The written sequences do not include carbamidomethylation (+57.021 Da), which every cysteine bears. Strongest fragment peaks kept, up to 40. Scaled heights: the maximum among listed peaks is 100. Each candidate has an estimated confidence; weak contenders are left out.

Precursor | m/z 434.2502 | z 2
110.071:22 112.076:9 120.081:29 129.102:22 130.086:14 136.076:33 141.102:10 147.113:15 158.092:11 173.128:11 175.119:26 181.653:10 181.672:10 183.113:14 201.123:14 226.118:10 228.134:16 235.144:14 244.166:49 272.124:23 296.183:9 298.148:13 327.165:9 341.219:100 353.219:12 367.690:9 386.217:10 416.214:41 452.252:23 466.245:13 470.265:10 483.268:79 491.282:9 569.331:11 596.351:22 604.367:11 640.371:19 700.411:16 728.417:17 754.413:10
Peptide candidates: {"LNAVEPPK": "99%"}
Monoisotopic mass: 866.4862 Da
Explained intensity: 36%
Order not fixed by the main ion series: none
Matched peaks:
341.219,y3
244.166,y2
452.252,y4-18
129.102,y1-18
640.371,y6
228.134,b2
147.113,y1
130.086,y1-17
569.331,y5
470.265,y4
754.413,y7

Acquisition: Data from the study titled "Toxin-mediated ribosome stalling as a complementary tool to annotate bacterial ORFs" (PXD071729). The sample was prepared from Mycobacterium tuberculosis H37Rv. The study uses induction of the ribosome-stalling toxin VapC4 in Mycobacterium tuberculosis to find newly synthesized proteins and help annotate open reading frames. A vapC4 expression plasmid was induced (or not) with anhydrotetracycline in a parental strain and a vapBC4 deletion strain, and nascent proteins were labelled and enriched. The proteins underwent trypsin digestion. The instrument in this experiment was Orbitrap Eclipse.